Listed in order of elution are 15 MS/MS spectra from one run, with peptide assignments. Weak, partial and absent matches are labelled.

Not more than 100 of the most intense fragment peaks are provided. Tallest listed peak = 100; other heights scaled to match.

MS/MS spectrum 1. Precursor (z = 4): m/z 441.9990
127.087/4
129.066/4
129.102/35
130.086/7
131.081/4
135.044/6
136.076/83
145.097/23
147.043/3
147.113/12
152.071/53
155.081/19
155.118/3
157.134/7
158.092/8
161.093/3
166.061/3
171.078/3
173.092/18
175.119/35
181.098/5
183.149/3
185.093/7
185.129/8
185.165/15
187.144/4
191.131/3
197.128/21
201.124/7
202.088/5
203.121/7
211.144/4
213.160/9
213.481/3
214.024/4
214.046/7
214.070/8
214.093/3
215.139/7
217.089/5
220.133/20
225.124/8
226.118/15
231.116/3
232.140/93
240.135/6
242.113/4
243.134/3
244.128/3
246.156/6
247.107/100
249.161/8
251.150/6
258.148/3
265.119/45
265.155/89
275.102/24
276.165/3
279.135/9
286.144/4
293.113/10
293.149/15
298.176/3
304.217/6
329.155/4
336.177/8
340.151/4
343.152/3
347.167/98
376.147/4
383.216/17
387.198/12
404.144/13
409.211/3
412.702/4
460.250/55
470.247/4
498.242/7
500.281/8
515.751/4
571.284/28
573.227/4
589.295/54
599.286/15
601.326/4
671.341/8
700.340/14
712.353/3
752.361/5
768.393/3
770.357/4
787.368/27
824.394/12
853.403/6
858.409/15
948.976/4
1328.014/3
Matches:
1) RTELTIVKPQESAHR [90%]
Share of listed intensity explained: 8% | Precursor neutral mass: 1763.967 Da
Peak labels: y1-NH3 158.09, y1 175.12, y3 383.22, b3 387.20, y7 2+ 412.70, y4 470.25, b4 500.28, y5 599.29, b5 601.33, y7 824.39

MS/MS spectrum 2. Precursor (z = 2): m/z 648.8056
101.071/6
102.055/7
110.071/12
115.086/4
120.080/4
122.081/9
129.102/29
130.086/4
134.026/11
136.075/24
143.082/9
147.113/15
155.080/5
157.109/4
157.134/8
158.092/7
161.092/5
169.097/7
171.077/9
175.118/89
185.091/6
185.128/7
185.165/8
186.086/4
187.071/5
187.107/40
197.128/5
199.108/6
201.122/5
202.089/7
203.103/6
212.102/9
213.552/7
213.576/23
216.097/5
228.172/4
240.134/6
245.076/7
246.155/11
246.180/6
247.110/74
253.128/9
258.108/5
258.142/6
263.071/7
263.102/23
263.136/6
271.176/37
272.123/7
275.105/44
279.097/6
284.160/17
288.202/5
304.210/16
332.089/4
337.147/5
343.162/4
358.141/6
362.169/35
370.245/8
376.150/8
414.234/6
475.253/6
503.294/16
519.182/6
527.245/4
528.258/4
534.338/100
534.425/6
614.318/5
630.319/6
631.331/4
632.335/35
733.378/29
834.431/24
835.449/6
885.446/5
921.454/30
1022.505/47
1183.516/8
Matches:
1) LC[+58.0055]TSTTESAVAR [90%]
Share of listed intensity explained: 41% | Protein: Cytochrome b-c1 complex subunit 1, mitochondrial (UQCRC1, F7IEL0) | Precursor neutral mass: 1295.597 Da
Peak labels: imm(E) 102.06, y1-H2O 157.11, y1-NH3 158.09, y1 175.12, internal SAV-H2O 240.13, y2 246.16, a2 247.11, internal SAV 258.14, b2 275.11, b3-H2O 358.14, b3 376.15, y5 503.29, y6-H2O 614.32, y6 632.34, y7 733.38, y8 834.43, y9 921.45, y10 1022.51, y11 1183.52

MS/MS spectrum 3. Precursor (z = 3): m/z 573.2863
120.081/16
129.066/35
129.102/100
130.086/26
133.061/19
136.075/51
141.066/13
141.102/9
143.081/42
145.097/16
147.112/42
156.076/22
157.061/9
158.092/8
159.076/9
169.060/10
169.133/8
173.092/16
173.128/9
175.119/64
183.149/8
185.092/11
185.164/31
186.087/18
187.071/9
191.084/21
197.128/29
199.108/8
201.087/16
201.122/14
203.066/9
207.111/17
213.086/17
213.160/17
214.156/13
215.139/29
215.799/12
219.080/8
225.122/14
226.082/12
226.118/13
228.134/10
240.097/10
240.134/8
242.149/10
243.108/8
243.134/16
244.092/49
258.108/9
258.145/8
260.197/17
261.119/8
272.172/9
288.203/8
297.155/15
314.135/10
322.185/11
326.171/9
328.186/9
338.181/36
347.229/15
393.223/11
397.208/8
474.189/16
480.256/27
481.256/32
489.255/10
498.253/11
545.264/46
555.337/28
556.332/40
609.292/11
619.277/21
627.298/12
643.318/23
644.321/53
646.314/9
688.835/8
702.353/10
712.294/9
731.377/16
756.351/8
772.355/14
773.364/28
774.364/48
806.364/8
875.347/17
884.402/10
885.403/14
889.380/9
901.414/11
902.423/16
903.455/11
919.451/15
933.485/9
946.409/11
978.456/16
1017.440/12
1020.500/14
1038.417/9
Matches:
1) QLGQAEIGSSKPDMEK [90%]
Share of listed intensity explained: 16% | Protein: Membrane-associated guanylate kinase, WW and PDZ domain-containing protein 3 (MAGI3, F7AVA2) | Precursor neutral mass: 1716.837 Da
Peak labels: y1-H2O 129.10, y1-NH3 130.09, y1 147.11, a2 214.16, b2-NH3 225.12, b2 242.15, y2-H2O 258.15, b5-H2O 480.26, b6-H2O 609.29, y5 619.28, y12 2+ 646.31, y9 978.46

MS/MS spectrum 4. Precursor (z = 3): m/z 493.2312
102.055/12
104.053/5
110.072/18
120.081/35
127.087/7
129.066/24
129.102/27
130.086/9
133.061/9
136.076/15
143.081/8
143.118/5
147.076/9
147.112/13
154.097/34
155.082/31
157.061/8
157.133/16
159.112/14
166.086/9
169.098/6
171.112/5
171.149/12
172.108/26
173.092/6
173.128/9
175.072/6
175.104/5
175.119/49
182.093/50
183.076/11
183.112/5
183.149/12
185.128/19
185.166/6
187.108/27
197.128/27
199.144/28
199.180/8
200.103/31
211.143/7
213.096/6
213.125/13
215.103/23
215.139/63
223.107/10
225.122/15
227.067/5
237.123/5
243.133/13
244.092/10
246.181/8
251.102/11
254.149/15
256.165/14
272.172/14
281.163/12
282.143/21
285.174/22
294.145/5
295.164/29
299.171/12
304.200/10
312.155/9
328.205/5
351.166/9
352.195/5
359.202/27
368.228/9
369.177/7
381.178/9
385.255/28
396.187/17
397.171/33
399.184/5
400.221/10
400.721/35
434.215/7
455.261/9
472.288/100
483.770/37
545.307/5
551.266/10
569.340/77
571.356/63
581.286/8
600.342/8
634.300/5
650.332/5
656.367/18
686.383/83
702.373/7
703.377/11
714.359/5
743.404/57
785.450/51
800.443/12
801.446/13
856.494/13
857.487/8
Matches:
1) SQDSYPGSPSLSPR [65%]
2) SQDSYPGSSPLSPR [25%]
Two adjacent residues could be the other way round.
Precursor neutral mass: 1476.672 Da
Peak labels under the best match: imm(Y) 136.08, y1 175.12, y2 272.17, y3 359.20, y8 2+ 400.72, y4-NH3 455.26, y4 472.29, y6 656.37, y7 743.40

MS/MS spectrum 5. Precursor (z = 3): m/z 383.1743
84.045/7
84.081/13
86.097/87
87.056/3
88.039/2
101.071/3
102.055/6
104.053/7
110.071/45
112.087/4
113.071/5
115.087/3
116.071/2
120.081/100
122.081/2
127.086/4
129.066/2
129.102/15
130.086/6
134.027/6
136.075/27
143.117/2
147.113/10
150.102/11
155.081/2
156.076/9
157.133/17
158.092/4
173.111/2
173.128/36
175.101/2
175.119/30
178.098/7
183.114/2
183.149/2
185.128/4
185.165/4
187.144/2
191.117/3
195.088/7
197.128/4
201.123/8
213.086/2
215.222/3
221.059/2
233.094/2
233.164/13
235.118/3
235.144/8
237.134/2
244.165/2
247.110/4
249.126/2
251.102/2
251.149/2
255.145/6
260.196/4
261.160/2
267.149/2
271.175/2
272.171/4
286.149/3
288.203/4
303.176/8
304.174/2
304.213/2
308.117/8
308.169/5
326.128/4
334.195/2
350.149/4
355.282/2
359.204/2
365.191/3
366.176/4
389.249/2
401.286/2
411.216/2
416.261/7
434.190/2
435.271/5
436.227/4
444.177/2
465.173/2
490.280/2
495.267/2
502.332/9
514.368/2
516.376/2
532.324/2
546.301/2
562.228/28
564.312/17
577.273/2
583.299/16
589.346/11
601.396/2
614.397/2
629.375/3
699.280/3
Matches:
1) FLGMHPC[+58.0055]ER [95%]
Share of listed intensity explained: 47% | Precursor neutral mass: 1146.501 Da
Peak labels: imm(E-H2O) 84.05, imm(L/I) 86.10, imm(E) 102.06, imm(M) 104.05, imm(H) 110.07, imm(R-NH3) 112.09, imm(F) 120.08, y1-NH3 158.09, y1 175.12, y3 2+ 233.09, a2 233.16, internal HP 235.12, b2 261.16, y2-H2O 286.15, internal GMH 326.13, y5 2+ 350.15, y7 2+ 444.18, y3 465.17, y4 562.23, y5 699.28

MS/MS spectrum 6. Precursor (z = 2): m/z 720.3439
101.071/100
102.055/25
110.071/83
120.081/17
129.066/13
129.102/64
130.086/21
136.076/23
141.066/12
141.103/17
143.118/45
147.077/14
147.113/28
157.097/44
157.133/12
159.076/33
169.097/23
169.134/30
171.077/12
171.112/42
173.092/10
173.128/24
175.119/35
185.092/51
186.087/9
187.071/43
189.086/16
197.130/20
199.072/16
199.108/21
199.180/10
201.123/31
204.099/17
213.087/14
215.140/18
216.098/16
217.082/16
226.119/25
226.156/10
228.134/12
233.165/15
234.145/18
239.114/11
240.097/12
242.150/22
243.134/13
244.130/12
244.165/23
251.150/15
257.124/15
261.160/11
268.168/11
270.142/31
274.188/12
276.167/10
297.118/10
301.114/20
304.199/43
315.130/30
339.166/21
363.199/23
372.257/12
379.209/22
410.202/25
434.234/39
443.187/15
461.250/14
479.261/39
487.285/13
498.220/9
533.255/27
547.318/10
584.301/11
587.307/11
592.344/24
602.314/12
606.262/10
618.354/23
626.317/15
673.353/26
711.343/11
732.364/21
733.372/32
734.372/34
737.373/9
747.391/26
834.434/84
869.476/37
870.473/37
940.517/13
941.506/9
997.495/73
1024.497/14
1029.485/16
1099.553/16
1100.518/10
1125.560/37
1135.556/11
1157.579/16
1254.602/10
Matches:
1) DAQQYSEALASTR [99%]
Share of listed intensity explained: 28% | Protein: Golgi-associated plant pathogenesis-related protein 1 (GLIPR2, A0A8I3WTT3) | Precursor neutral mass: 1438.673 Da
Peak labels: imm(Q) 101.07, imm(E) 102.06, imm(Y) 136.08, a2 159.08, y1 175.12, b2 187.07, y2 276.17, b3-H2O 297.12, b3 315.13, y3 363.20, y4 434.23, b4 443.19, y5 547.32, b5 606.26, y6 618.35, p-H2O 2+ 711.34, y7 747.39, y8 834.43, y9 997.50, y10 1125.56

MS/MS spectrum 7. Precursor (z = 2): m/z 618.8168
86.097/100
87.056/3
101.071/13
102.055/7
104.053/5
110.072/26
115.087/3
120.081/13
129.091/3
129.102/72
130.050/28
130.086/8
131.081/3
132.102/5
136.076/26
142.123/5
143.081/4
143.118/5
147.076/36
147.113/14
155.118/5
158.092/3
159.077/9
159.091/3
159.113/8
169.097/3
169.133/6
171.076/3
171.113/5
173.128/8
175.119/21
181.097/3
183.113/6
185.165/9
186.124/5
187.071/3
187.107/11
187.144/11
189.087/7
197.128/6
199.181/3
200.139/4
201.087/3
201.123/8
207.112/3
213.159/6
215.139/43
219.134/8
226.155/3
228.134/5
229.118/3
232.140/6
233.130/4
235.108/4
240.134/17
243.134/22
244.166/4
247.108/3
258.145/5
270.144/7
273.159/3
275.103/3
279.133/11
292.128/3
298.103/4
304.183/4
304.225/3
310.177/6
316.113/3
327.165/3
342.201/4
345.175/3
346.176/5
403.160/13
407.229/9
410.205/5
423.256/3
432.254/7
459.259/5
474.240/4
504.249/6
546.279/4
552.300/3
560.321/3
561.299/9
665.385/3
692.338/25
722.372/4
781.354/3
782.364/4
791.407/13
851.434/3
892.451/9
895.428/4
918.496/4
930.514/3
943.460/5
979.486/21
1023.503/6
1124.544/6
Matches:
1) ASVSTVMETVGR [99%]
Share of listed intensity explained: 18% | Protein: Complex I assembly factor ACAD9, mitochondrial (ACAD9, A0A5F4W6H2) | Precursor neutral mass: 1235.619 Da
Peak labels: imm(E) 102.06, imm(M) 104.05, a2 131.08, y1-NH3 158.09, b2 159.08, y1 175.12, y2 232.14, b3-H2O 240.13, b3 258.15, b4-H2O 327.17, b4 345.18, y4 432.25, y5 561.30, y6 692.34, y7 791.41, y8 892.45, y9 979.49

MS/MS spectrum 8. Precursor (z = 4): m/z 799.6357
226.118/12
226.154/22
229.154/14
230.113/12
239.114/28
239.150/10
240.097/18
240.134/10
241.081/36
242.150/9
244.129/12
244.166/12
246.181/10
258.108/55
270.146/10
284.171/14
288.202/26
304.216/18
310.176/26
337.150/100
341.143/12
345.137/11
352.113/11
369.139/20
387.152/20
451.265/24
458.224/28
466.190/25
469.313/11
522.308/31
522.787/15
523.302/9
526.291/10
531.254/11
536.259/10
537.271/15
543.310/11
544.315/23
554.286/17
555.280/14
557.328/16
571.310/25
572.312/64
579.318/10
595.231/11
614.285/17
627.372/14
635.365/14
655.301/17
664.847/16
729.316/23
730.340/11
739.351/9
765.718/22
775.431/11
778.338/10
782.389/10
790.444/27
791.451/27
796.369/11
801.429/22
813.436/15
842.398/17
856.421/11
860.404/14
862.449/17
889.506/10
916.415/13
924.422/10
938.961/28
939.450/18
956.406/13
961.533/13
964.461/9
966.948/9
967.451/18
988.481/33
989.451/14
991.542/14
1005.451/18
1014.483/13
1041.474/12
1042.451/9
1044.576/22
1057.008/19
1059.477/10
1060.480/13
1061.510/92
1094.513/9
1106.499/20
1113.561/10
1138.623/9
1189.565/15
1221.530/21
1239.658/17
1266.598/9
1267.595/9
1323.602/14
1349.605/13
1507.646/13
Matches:
1) EPQEEQSAAIHVSETLEQKPHFESSMVK [90%]
Share of listed intensity explained: 24% | Protein: Band 4.1-like protein 3 (EPB41L3, U3FRC1) | Precursor neutral mass: 3194.514 Da
Peak labels: y2-NH3 229.15, internal SAA 230.11, y2 246.18, b3-H2O 337.15, internal QEE-H2O 369.14, internal QEE 387.15, b4-H2O 466.19, y9 2+ 531.25, y14 3+ 554.29, b5-H2O 595.23, y16 2+ 938.96, y8 964.46, y17 2+ 988.48, y18 2+ 1057.01, y9 1061.51, y19 2+ 1113.56

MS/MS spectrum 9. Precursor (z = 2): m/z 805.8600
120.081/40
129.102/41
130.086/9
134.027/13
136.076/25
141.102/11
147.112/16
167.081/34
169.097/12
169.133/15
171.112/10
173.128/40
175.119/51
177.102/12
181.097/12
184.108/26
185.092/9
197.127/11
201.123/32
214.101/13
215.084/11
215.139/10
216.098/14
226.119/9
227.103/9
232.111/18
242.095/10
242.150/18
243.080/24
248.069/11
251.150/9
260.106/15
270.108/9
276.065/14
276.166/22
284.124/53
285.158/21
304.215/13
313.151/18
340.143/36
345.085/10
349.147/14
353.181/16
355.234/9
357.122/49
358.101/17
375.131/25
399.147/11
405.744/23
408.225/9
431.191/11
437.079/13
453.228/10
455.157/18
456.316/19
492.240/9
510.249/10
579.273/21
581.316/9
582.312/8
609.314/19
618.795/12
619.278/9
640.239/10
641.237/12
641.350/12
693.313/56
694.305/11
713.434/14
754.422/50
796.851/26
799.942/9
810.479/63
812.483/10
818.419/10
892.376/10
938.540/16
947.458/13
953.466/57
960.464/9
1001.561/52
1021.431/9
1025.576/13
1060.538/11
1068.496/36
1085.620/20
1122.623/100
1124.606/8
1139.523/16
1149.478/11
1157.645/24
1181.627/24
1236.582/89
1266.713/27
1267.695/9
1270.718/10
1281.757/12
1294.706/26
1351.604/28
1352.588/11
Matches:
1) QMDPADFINSSETR [99%]
Share of listed intensity explained: 34% | Protein: CLIP-associating protein 1 (CLASP2, F6YSC7) | Precursor neutral mass: 1609.705 Da
Peak labels: imm(F) 120.08, y1 175.12, a2 232.11, b2-H2O 242.10, b2-NH3 243.08, b2 260.11, y2 276.17, internal DPA 284.12, b3-H2O 357.12, b3 375.13, internal DPAD 399.15, internal PADF 431.19, b4-NH3 455.16, y4 492.24, y5 579.27, y11 2+ 618.80, b6-H2O 640.24, y6 693.31, p-H2O 2+ 796.85, y8 953.47, y9 1068.50, y10 1139.52, y11 1236.58, y12 1351.60
Probably co-isolated: RPASTAGLPTATGLPSGAPPGVATIR, charge 3, m/z 806.12; its peaks: b8 754.42, y8 810.48, y10 938.54, y11 1025.58, y12 1122.62, b12 1124.61, b13 1181.63, b14 1294.71

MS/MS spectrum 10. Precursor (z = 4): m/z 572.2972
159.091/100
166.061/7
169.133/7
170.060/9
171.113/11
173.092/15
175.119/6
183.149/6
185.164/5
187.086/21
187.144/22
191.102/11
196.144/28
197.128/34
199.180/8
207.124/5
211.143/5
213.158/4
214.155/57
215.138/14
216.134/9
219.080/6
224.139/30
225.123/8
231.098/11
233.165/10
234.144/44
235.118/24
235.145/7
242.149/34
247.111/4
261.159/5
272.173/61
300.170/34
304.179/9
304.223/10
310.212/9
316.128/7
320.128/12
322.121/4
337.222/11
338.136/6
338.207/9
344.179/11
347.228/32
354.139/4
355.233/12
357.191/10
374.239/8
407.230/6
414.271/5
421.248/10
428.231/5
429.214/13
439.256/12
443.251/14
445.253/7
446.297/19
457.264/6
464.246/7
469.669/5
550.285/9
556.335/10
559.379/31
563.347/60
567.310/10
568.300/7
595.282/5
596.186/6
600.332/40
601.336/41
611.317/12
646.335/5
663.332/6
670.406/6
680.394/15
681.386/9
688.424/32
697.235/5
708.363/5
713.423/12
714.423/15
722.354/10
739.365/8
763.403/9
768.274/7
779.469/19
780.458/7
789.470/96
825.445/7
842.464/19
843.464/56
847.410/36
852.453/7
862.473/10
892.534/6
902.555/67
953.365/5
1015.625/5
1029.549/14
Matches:
1) LQTHDISSLPLPHPSPYMPR [90%]
Share of listed intensity explained: 15% | Protein: Regulating synaptic membrane exocytosis 2 (RIMS2, A0A8I4A1E0) | Precursor neutral mass: 2285.160 Da
Peak labels: y1 175.12, a2 214.16, b2-H2O 224.14, b2-NH3 225.12, b2 242.15, y2 272.17, b5 595.28, y11 2+ 646.34, y5 663.33, b6 708.36, y7 847.41
Probably co-isolated: QLITELVISK, charge 2, m/z 572.35; its peaks: y2 234.14, y3 347.23, b3 355.23, y4 446.30, y5 559.38, y6 688.42, y7 789.47, y8 902.56

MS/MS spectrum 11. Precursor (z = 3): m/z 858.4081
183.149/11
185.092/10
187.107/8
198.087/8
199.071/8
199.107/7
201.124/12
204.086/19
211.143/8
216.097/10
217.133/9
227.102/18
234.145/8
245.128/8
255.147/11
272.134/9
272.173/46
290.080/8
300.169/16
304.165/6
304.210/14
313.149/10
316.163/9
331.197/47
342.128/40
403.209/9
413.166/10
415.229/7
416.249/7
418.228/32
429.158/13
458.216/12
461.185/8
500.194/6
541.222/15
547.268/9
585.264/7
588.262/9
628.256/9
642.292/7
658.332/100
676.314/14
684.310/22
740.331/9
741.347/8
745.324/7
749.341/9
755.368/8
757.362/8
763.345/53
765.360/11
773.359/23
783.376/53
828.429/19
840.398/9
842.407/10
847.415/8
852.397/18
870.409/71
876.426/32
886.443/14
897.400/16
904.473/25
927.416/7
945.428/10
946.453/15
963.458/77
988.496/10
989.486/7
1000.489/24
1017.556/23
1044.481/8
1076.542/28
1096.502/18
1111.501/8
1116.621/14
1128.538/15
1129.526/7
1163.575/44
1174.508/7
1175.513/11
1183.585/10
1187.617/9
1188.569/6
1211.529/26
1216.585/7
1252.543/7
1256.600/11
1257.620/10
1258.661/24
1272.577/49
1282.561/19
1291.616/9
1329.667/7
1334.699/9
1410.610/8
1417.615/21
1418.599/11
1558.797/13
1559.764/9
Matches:
1) DRWPEVSPEDAQSLSLSEESPSK [99%]
Share of listed intensity explained: 48% | Protein: Microtubule associated protein 1A (MAP1A, F7HYN0) | Precursor neutral mass: 2572.202 Da
Peak labels: internal SP 185.09, internal VS 187.11, internal QS-H2O 198.09, internal PE-CO 199.11, internal SL 201.12, internal QS 216.10, internal PE 227.10, y2 234.15, b2 272.13, y3 331.20, internal PED 342.13, internal PEDA 413.17, y4 418.23, internal SPED 429.16, b3 458.22, internal PEDAQ 541.22, y5 547.27, internal PEDAQS 628.26, y6 676.31, b5 684.31, b13-H2O 2+ 740.33, y7-H2O 745.32, b13 2+ 749.34, y7 763.35, b6-H2O 765.36, b6 783.38, a7 842.41, y16 2+ 852.40, b7 870.41, y8 876.43, y9 963.46, y10 1076.54, b9 1096.50, y11 1163.58, b10 1211.53, b11 1282.56, b12 1410.61

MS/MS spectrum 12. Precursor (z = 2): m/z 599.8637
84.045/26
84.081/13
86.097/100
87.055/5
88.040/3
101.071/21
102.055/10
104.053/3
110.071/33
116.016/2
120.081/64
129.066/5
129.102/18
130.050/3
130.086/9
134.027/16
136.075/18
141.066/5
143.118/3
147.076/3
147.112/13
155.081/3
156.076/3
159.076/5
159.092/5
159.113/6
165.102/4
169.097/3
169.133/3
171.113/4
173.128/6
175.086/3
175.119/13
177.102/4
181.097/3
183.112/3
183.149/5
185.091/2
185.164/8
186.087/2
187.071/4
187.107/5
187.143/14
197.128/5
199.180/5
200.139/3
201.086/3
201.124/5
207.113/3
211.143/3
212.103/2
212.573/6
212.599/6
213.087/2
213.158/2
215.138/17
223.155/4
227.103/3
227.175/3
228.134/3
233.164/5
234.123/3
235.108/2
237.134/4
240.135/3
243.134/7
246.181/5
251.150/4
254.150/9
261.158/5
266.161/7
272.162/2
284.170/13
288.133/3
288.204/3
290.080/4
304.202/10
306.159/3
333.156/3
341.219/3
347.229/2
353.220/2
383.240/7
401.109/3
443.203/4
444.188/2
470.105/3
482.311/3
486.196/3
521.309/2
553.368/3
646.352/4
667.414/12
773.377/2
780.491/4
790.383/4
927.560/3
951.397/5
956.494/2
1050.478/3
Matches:
1) GTIFLGGPPLVK [99%]
Share of listed intensity explained: 38% | Protein: Methylcrotonoyl-CoA carboxylase beta chain, mitochondrial (MCCC2, U3E8F4) | Precursor neutral mass: 1197.713 Da
Peak labels: imm(K-NH3) 84.08, imm(L/I) 86.10, imm(F) 120.08, y1-H2O 129.10, y1-NH3 130.09, b2-H2O 141.07, y1 147.11, b2 159.08, internal GGP 212.10, internal LGG 228.13, y2 246.18, b3-H2O 254.15, b3 272.16, y5 553.37, b7 646.35, y7 667.41, y8 780.49, y9 927.56

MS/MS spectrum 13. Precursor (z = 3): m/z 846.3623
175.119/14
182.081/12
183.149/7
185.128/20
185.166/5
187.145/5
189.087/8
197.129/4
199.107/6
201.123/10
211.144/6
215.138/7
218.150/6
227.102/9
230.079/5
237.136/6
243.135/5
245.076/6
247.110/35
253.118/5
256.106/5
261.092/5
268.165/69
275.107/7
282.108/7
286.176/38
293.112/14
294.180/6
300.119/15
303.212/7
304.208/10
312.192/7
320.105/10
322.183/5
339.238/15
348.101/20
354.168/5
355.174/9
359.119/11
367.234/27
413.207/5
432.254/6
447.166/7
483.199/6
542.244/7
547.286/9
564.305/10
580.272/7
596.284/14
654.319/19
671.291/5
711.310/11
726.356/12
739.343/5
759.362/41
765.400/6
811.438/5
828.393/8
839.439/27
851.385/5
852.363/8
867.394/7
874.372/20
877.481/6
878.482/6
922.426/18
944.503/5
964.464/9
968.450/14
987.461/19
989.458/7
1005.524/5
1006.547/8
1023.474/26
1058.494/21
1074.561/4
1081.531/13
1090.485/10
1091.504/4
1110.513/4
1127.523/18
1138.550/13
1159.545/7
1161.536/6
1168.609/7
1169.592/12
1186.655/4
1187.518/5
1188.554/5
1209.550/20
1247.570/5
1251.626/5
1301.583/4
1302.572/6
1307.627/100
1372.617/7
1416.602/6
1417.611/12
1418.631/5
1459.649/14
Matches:
1) WC[+58.0055]VLSGNC[+58.0055]VSYWTYPDDEKR [99%]
Share of listed intensity explained: 18% | Protein: Anillin (ANLN, F7HYW3) | Precursor neutral mass: 2536.065 Da
Peak labels: y1 175.12, y2 303.21, a2 320.11, b2 348.10, y3 432.25, b3 447.17, b4-H2O 542.24, y4 547.29, y6 759.36, y7 922.43, y8 1023.47, y9 1209.55, y10 1372.62, y11 1459.65
Probably co-isolated: ALTVPELTQQMFDAK, charge 2, m/z 846.44; its peaks: b2 185.13, y2 218.15, b3 286.18, y6 739.34, y8 968.45, y9 1081.53, y11 1307.63

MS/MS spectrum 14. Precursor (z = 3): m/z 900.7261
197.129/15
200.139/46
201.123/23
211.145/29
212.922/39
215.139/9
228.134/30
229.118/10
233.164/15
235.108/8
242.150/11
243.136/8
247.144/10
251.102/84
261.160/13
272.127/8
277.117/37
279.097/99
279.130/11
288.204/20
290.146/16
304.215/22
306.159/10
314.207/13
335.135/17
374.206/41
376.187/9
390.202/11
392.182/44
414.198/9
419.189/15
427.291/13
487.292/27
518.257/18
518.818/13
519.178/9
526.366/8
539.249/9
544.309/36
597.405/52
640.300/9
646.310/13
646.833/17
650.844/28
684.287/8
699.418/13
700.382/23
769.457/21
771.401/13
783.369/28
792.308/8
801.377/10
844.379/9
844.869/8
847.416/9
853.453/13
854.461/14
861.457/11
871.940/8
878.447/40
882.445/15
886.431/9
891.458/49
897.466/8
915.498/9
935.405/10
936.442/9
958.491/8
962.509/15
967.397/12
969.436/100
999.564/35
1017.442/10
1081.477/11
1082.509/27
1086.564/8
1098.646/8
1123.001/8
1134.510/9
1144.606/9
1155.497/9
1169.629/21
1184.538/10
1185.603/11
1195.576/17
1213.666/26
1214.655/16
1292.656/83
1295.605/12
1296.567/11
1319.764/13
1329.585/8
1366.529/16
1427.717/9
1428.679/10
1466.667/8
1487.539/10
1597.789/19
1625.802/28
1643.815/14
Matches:
1) DYIFEVMDC[+58.0055]SM[+15.9949]PLIGEHQVEDR [85%]
2) DYIFEVM[+15.9949]DC[+58.0055]SMPLIGEHQVEDR [15%]
The site of the modification is ambiguous.
Share of listed intensity explained: 32% | Precursor neutral mass: 2699.156 Da
Peak labels under the best match: a2 251.10, b2 279.10, y2 290.15, internal FEV 376.19, internal IFE 390.20, b3 392.18, y3 419.19, y4 518.26, b4 539.25, y5 646.31, y11 2+ 646.83, y6 783.37, y14 2+ 844.38, y16-CH4SO 2+ 935.41, y16 2+ 967.40, y8 969.44, y18 2+ 1081.48, y9 1082.51, y11 1292.66, b12-H2O 1487.54

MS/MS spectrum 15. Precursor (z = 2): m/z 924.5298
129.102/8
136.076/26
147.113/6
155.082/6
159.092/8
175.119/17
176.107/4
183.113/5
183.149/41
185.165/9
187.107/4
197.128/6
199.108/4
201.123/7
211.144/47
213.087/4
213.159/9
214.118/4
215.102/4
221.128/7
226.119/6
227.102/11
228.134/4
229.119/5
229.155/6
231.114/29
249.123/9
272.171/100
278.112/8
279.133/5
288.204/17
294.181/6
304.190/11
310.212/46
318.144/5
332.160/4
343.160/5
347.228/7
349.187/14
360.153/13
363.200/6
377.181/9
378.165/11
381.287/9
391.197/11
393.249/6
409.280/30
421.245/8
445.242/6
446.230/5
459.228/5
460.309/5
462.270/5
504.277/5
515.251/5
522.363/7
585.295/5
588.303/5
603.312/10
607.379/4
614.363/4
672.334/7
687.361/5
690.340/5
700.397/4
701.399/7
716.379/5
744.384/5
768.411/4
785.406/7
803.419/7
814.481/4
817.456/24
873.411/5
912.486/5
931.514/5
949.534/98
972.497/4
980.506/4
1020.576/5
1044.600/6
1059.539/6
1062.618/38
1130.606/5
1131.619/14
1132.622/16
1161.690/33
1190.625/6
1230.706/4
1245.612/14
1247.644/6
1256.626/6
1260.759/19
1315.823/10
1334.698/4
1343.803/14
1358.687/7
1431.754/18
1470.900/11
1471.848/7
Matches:
1) FTEPIVVLPSGTFLSLK [99%]
Share of listed intensity explained: 35% | Protein: Syntaxin-binding protein 5-like (STXBP5L, U3EVN3) | Precursor neutral mass: 1847.045 Da
Peak labels: y1-H2O 129.10, y1 147.11, a2 221.13, b2-H2O 231.11, b2 249.12, internal PIV 310.21, internal PSGT 343.16, y3 347.23, b3-H2O 360.15, b3 378.17, internal PIVV 409.28, y4 460.31, internal PIVVL 522.36, b5 588.30, internal PSGTFL 603.31, y5 607.38, y9 949.53, y10-H2O 1044.60, y10 1062.62, y11 1161.69, y12 1260.76, y14 1470.90
Probably co-isolated: VGGYILGEFGNLIAGDPR, charge 2, m/z 924.49; its peaks: y1 175.12, b3 214.12, y2 272.17, b4 377.18, y9 912.49, y12 1245.61

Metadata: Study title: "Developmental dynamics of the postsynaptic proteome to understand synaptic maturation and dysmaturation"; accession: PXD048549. Species in the dataset: Callithrix jacchus and Mus musculus. Postsynaptic density purified by differential and sucrose gradient centrifugation; reduction, carboxymethylation, desalting, trypsin digestion; nano-LC C18 250 min gradient on Q Exactive HF-X, positive mode, top-10 data-dependent acquisition, label-free quantification. enzyme=trypsin. Peptides were fragmented with HCD and the spectra were recorded on Q Exactive HF-X.